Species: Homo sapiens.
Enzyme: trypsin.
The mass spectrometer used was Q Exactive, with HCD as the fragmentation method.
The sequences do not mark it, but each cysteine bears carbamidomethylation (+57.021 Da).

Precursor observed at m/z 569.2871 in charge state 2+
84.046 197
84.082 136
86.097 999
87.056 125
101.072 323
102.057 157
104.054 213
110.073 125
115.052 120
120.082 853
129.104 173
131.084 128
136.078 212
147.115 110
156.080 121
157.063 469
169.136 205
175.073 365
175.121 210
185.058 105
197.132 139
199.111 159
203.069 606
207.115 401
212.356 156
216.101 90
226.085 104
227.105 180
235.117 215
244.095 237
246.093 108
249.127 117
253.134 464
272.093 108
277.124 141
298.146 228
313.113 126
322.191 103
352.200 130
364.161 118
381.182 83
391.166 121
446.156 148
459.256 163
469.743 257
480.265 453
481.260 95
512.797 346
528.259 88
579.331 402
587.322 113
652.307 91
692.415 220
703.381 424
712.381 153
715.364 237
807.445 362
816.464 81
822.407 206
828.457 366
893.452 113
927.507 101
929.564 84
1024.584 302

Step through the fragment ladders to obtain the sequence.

From precursor m/z 569.2871 and charge 2+, the neutral mass comes to 1136.560 Da.

Here is the y series, read from the C-terminus and starting from water plus a proton (19.018):
y1 175.121: +156.103 = R
y2 322.191: +147.070 = F
y4 480.265: +158.074 = maybe A + S, or G + T; order not shown
y5 579.331: +99.066 = V
y6 692.415: +113.084 = L/I
y7 807.445: +115.030 = D
Final y -> MH+: 330.12 = a gap that this step does not resolve

Starting from a proton (1.007), the b series reads from the N-terminus:
b2 203.069: +202.062 = maybe A + M, or D + S; order not shown
b4 446.156: +243.087 = maybe D + Q, or E + N, or G + W; order not shown

Across the two ladders, b 203.069 to the complement of y 807.445: 128.06 = Q

Partial sequence: <202.062>QDLV<158.074>FR. L is written for L/I.

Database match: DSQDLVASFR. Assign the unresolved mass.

202.062 = DS (calculated 202.059)
158.074 = AS (calculated 158.069)
Peptide mass: 1136.546 Da (calculated).

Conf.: secure
Fragment assignments:
| m/z | ion |
|---|---|
| 84.046 | immonium Q-NH3 |
| 86.097 | immonium L/I |
| 101.072 | immonium Q |
| 120.082 | immonium F |
| 175.073 | a2 |
| 175.121 | y1 |
| 185.058 | b2-H2O |
| 203.069 | b2 |
| 322.191 | y2 |
| 446.156 | b4 |
| 459.256 | y8-H2O++ |
| 480.265 | y4 |
| 579.331 | y5 |
| 692.415 | y6 |
| 807.445 | y7 |